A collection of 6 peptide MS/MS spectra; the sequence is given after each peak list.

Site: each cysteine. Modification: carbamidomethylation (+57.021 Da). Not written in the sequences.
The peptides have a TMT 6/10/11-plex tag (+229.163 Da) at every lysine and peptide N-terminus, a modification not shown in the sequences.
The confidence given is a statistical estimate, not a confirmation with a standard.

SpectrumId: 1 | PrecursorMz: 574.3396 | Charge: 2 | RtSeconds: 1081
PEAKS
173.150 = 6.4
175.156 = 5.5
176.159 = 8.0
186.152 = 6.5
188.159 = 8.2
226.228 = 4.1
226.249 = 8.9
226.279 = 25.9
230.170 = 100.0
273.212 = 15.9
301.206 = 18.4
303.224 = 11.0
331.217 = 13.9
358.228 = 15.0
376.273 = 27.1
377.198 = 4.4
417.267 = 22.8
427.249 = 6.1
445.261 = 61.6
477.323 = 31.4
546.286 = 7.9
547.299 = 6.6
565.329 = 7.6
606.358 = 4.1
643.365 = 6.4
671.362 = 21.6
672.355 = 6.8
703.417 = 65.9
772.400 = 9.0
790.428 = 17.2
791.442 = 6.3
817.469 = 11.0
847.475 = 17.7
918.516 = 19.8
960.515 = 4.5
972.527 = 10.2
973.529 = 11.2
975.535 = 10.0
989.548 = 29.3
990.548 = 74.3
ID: AGSPETK
Estimated confidence: 99%
PTMs: only the fixed ones
Monoisotopic mass: 1146.6650 Da
Explained intensity: 57%
Fragment matches:
376.273 → y1 +K
477.323 → y2 +T
606.358 → y3 +E
703.417 → y4 +P
847.475 → y6 +GS
301.206 → b1 +A
358.228 → b2 +G
445.261 → b3 +S
671.362 → b5 +PE
772.400 → b6 +T
427.249 → b3-H2O
273.212 → a1
417.267 → a3
565.329 → p-H2O²⁺
230.170 → tag ion

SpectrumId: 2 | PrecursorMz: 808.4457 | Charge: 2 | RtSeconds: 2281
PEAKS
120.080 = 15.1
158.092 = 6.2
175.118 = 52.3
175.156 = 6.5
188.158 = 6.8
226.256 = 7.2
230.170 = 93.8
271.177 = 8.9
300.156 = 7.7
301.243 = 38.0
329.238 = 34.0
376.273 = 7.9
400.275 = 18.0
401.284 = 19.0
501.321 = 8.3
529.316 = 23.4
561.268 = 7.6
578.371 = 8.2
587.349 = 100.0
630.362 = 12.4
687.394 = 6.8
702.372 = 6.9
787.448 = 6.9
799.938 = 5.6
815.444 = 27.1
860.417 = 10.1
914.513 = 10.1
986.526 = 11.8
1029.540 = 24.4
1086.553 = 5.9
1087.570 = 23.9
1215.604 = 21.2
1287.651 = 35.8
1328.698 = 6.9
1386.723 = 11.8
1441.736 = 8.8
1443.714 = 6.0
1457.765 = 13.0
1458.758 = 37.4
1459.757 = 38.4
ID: VAETGQVDGELIR
Estimated confidence: 99%
PTMs: only the fixed ones
Monoisotopic mass: 1614.8780 Da
Explained intensity: 76%
Fragment matches:
175.118 → y1 +R
401.284 → y3 +LI
587.349 → y5 +GE
702.372 → y6 +D
986.526 → y9 +GQV
1087.570 → y10 +T
1287.651 → y12 +AE
329.238 → b1 +V
400.275 → b2 +A
529.316 → b3 +E
630.362 → b4 +T
815.444 → b6 +GQ
914.513 → b7 +V
1029.540 → b8 +D
1086.553 → b9 +G
1215.604 → b10 +E
1328.698 → b11 +L
158.092 → y1-NH3
271.177 → y2-NH3
301.243 → a1
501.321 → a3
787.448 → a6
799.938 → p-NH3²⁺
300.156 → GEL internal
230.170 → tag ion

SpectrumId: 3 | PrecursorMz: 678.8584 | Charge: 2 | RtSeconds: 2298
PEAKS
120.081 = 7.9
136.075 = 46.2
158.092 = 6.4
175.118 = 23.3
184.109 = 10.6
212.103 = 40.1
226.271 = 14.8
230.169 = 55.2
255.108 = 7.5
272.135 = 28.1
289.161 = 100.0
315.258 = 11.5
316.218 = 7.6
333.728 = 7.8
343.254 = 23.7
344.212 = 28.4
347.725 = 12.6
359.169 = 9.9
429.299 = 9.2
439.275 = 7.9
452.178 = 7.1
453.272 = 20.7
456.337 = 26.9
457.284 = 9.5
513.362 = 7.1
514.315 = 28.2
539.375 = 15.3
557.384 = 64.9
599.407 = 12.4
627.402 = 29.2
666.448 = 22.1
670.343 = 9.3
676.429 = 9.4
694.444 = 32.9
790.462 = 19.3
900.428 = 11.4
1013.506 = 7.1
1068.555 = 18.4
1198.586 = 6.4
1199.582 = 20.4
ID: NLGLYYDNR
Estimated confidence: 99%
PTMs: only the fixed ones
Monoisotopic mass: 1355.7037 Da
Explained intensity: 53%
Fragment matches:
175.118 → y1 +R
289.161 → y2 +N
900.428 → y7
1013.506 → y8 +L
344.212 → b1 +N
514.315 → b3 +LG
627.402 → b4 +L
790.462 → b5 +Y
1068.555 → b7 +YD
158.092 → y1-NH3
272.135 → y2-NH3
316.218 → a1
429.299 → a2
599.407 → a4
670.343 → p-NH3²⁺
136.075 → imm. Y
230.169 → tag ion

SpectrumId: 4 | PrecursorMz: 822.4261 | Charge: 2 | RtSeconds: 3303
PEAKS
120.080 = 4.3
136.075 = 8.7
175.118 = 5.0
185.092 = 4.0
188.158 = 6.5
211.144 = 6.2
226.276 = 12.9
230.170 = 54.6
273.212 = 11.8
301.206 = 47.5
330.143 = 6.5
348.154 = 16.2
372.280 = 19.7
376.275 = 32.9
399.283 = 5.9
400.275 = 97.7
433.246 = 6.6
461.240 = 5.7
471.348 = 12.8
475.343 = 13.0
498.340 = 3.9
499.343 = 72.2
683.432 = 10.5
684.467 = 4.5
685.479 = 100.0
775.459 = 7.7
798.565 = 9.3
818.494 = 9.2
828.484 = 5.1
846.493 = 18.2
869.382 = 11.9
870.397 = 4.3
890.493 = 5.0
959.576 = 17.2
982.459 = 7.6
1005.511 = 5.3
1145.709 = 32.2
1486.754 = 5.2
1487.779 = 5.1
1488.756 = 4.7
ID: FFDDDLLVSTSR
Estimated confidence: 90%
PTMs: only the fixed ones
Monoisotopic mass: 1642.8405 Da
Explained intensity: 14%
Fragment matches:
175.118 → y1 +R
775.459 → y7
890.493 → y8 +D
1005.511 → y9 +D
869.382 → b5
982.459 → b6 +L
120.080 → imm. F
230.170 → tag ion

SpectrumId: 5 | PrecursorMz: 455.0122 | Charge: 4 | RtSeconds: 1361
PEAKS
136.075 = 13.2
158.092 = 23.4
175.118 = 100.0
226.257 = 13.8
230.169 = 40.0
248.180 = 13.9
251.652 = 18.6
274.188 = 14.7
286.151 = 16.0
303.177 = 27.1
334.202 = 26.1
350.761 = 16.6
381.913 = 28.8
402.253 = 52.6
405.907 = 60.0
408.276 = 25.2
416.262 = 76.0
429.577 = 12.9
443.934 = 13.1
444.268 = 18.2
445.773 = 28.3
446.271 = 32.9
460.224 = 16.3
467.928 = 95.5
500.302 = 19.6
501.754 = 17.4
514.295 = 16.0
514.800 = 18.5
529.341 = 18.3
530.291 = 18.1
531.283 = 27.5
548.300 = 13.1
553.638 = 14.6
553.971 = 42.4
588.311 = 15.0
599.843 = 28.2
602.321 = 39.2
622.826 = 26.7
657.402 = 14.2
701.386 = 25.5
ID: LKDREDADIQR
Estimated confidence: 99%
PTMs: only the fixed ones
Monoisotopic mass: 1816.0209 Da
Explained intensity: 55%
Fragment matches:
175.118 → y1 +R
303.177 → y2 +Q
416.262 → y3 +I
531.283 → y4 +D
602.321 → y5 +A
501.754 → y8²⁺ +RED
350.761 → b2²⁺ +LK
408.276 → b3²⁺ +D
405.907 → b6³⁺ +RED
701.386 → b8²⁺ +AD
467.928 → b8³⁺
548.300 → b10³⁺ +IQ
158.092 → y1-NH3
286.151 → y2-NH3
599.843 → b6-NH3²⁺
230.169 → tag ion

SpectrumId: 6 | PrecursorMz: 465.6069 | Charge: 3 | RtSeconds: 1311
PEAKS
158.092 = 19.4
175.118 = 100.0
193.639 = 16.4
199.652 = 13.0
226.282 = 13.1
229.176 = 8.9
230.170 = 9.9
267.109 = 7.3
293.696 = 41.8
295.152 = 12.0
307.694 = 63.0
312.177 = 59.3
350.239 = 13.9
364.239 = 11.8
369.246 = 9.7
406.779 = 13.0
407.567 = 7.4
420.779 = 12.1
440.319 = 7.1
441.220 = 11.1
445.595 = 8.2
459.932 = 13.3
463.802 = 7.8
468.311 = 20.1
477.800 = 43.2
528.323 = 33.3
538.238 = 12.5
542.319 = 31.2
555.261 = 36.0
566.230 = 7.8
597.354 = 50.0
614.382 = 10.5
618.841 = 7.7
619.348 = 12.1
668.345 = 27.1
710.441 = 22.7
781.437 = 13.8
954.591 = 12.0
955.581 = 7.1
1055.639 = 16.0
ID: RVEILNEHR
Estimated confidence: 99%
PTMs: only the fixed ones
Monoisotopic mass: 1393.7993 Da
Explained intensity: 73%
Fragment matches:
175.118 → y1 +R
312.177 → y2 +H
441.220 → y3 +E
555.261 → y4 +N
668.345 → y5 +L
781.437 → y6 +I
193.639 → b1²⁺ +R
614.382 → b3 +VE
307.694 → b3²⁺
364.239 → b4²⁺ +I
420.779 → b5²⁺ +L
954.591 → b6 +N
477.800 → b6²⁺
542.319 → b7²⁺ +E
158.092 → y1-NH3
295.152 → y2-NH3
538.238 → y4-NH3
468.311 → b2-NH3
597.354 → b3-NH3
710.441 → b4-NH3
459.932 → p-NH3³⁺
267.109 → EH internal
230.170 → tag ion

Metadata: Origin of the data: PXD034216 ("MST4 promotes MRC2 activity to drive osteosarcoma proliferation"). This one is from Homo sapiens. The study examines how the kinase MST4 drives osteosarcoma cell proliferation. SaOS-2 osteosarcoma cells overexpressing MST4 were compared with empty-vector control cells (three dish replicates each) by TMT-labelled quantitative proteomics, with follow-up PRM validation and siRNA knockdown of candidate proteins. Sample details: strain: SaOS-2; material: osteosarcoma cells; tmt mix: MST4 overexpression and empty vector control, three replicates each. The digesting enzyme was trypsin. MS/MS on Orbitrap Fusion, fragmentation by HCD.